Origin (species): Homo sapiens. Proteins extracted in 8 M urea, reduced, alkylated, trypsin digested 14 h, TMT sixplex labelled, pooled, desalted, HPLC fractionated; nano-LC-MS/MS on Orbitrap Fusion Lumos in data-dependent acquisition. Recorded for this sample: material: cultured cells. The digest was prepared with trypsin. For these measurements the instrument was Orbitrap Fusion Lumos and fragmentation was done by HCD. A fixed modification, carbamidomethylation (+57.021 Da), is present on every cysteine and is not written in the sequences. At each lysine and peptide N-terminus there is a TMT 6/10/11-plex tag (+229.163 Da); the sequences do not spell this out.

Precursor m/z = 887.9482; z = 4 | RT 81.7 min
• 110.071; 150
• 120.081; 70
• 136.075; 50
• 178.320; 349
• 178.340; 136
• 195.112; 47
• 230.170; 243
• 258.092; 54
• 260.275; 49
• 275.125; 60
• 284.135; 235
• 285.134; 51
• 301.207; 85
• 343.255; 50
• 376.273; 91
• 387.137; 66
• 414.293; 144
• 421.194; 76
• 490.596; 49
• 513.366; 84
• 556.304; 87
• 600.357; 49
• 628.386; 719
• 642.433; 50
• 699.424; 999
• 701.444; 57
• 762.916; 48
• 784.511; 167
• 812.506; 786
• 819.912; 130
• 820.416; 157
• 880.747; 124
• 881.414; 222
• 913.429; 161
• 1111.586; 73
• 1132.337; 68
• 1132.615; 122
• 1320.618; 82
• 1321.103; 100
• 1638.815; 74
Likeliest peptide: AIVDALPPPCESACTVPTDVDKWFHHQ (confidence 90%)
Modifications: only the fixed ones; Chemical formula: C153[13C]8H244N38[15N]2O46S2; Calculated monoisotopic mass: 3547.7634 Da; Precursor mass error: +0.1 ppm; Backbone bonds with an ion: 11 of 26; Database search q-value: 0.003; Taxon: Homo sapiens; Neutral mass: 3547.764 Da; Cleavage: one end was not made by the enzyme
Fragment ions:
284.135	y2
421.194	y3
1111.586	y6
556.304	y6^2
1638.815	y11
819.912	y11^2
1320.618	y20^2
880.747	y20^3
301.207	b1
414.293	b2
513.366	b3
628.386	b4
699.424	b5
812.506	b6
784.511	a6
195.112	internal-PP
258.092	internal-PC
275.125	internal-HH
285.134	internal-FH
110.071	Imm-H
120.081	Imm-F
230.170	whole tag
820.416	y11^2 isotope